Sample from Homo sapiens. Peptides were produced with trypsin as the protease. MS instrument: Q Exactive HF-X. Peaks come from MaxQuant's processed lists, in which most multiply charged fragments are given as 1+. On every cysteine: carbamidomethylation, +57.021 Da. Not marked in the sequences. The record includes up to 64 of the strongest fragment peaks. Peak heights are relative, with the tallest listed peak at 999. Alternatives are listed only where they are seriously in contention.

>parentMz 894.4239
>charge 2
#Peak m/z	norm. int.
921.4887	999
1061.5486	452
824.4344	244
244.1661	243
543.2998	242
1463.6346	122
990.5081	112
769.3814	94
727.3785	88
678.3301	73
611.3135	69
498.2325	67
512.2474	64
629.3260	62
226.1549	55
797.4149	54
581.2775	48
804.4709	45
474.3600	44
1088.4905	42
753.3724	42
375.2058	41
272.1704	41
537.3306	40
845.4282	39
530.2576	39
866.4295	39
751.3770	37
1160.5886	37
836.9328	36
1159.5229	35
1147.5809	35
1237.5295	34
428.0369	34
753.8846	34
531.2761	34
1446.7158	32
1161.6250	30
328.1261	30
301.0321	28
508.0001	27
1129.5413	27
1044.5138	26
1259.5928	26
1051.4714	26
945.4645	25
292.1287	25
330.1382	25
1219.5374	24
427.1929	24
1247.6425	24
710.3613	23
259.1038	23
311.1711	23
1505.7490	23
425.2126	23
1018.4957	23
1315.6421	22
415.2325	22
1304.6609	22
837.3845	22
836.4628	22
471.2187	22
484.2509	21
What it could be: {"ALSGGGSVAS[Phospho]PPPSPAMPK": "firm, 99%"}
Modified residues: phosphorylation on S10
Calculated mass: 1786.8325 Da
Bonds covered: 9 of 18
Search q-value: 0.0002
From protein: GRB10-interacting GYF protein 1 (GIGYF1, O75420)
Residues: 15-33
Labelled peaks:
- 244.1661: y2
- 375.2058: y3
- 543.2998: y5
- 727.3785: y7
- 824.4344: y8
- 921.4887: y9
- 1088.4905: y10
- 1159.5229: y11
- 530.2576: b7
- 629.3260: b8
- 226.1549: y2-H2O
- 710.3613: y7-NH3
- 990.5081: y10-H3PO4
- 1061.5486: y11-H3PO4
- 531.2761: y11-H3PO4 2+
- 1247.6425: y13-H3PO4
- 1304.6609: y14-H3PO4
- 1505.7490: y17-H3PO4
- 753.3724: y17-H3PO4 2+
- 311.1711: b4-H2O
- 425.2126: b6-H2O
- 512.2474: b7-H2O
- 611.3135: b8-H2O
- 769.3814: b10-H3PO4
- 866.4295: b11-H3PO4
- 1147.5809: b14-H3PO4
- 1446.7158: b17-H3PO4
- 845.4282: prec-H3PO4 2+
- 259.1038: int. SGGG
- 581.2775: int. PPSPAM